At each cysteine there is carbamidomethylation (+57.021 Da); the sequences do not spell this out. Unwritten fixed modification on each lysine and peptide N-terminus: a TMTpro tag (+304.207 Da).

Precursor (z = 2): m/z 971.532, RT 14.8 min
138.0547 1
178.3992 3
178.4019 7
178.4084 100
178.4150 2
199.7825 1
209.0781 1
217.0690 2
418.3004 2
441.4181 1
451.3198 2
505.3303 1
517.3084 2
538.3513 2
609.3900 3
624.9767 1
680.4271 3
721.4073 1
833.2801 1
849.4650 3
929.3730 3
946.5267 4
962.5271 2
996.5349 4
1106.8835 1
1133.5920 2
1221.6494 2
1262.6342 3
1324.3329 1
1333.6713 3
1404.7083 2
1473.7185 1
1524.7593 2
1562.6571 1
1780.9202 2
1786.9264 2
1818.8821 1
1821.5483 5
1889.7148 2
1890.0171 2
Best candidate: LSSEQFHEAASK - 99%
PTMs: only the fixed ones
Elemental formula: C73[13C]14H138N18[15N]4O27
Backbone bonds with an ion: 10 of 11
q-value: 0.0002
Protein: MICOS complex subunit MIC25 (CHCHD6, Q9BRQ6)
Position in protein: 172-183
Fragment ions:
138.0547 1 n/a
178.3992 3 n/a
178.4019 7 n/a
178.4084 100 n/a
178.4150 2 n/a
199.7825 1 n/a
209.0781 1 n/a
217.0690 2 n/a
418.3004 2 b1
441.4181 1 n/a
451.3198 2 y1
505.3303 1 b2
517.3084 2 n/a
538.3513 2 y2
609.3900 3 y3
624.9767 1 n/a
680.4271 3 y4
721.4073 1 b4
833.2801 1 n/a
849.4650 3 b5
929.3730 3 n/a
946.5267 4 y6
962.5271 2 parent-H2O²⁺
996.5349 4 b6
1106.8835 1 n/a
1133.5920 2 b7
1221.6494 2 y8
1262.6342 3 b8
1324.3329 1 n/a
1333.6713 3 b9
1404.7083 2 b10
1473.7185 1 b11-H2O
1524.7593 2 y11
1562.6571 1 n/a
1780.9202 2 n/a
1786.9264 2 n/a
1818.8821 1 n/a
1821.5483 5 n/a
1889.7148 2 n/a
1890.0171 2 n/a

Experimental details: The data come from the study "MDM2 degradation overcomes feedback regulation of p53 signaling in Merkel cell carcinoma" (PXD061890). Taxon: Homo sapiens. Proteins were proteolysed with trypsin. These are HCD spectra acquired on Orbitrap Fusion Lumos.